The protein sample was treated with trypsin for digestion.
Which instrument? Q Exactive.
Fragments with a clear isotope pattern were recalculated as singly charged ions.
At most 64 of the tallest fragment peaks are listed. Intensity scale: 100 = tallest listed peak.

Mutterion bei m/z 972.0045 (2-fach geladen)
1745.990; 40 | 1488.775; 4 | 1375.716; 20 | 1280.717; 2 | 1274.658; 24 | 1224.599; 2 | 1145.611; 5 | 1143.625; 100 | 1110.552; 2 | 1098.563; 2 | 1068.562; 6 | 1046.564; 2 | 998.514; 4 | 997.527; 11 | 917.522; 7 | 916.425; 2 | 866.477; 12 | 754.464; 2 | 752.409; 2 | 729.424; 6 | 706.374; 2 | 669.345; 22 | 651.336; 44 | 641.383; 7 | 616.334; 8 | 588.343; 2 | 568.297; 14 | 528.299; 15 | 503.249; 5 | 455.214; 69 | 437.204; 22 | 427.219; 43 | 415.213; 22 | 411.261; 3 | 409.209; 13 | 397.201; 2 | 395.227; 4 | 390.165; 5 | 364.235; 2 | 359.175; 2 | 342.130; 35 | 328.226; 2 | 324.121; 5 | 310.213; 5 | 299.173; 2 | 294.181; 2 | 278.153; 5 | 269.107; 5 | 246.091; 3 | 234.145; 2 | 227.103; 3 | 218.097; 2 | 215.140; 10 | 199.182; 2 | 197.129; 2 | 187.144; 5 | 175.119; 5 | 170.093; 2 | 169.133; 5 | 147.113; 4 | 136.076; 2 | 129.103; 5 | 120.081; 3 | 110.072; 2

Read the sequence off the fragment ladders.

Precursor (2+) at m/z 972.0045: neutral mass 1941.994 Da.

We read the y series from the C-terminus, starting from water plus a proton (19.018):
y1 147.113: +128.095 = K
y2 278.153: +131.040 = M
y3 415.213: +137.060 = H
y4 528.299: +113.086 = L/I
y5 641.383: +113.084 = L/I
y6 754.464: +113.081 = L/I
y7 917.522: +163.058 = Y
y8 1046.564: +129.042 = E
y9 1143.625: +97.061 = P
y10 1274.658: +131.033 = M
y11 1375.716: +101.058 = T
Step from the final y ion to the whole peptide (MH+): 567.29 = a stretch of undetermined residues

b series from the N-terminal end, starting value H+ (1.007):
b 342.130: +341.123 = a stretch of undetermined residues
b 455.214: +113.084 = L/I
b 568.297: +113.083 = L/I
b 669.345: +101.048 = T

Partial sequence: [341.123]LLTMPEYLLLHMK. Read L as L or I.

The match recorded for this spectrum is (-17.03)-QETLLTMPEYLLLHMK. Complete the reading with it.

341.123: (-17.03)-QET, 341.122 by calculation
The whole peptide comes to 1941.994 Da, against 1941.994 measured.

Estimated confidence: 99%
Peak identities: 110.07 is imm H, 129.10 is y1-H2O, 136.08 is imm Y, 147.11 is y1, 187.14 is internal TL-CO, 197.13 is internal TL-H2O, 215.14 is internal TL, 227.10 is internal PE, 269.11 is internal HM, 278.15 is y2, 310.21 is internal TLL-H2O, 324.12 is b3-H2O, 328.23 is internal TLL, 342.13 is b3, 364.24 is internal LLH, 390.17 is internal PEY, 397.20 is y3-H2O, 415.21 is y3, 427.22 is a4, 437.20 is b4-H2O, 455.21 is b4, 503.25 is internal PEYL, 528.30 is y4, 568.30 is b5, 616.33 is internal PEYLL, 641.38 is y5, 651.34 is b6-H2O, 669.35 is b6, 729.42 is internal PEYLLL, 754.46 is y6, 917.52 is y7, 1046.56 is y8, 1143.63 is y9, 1274.66 is y10, 1375.72 is y11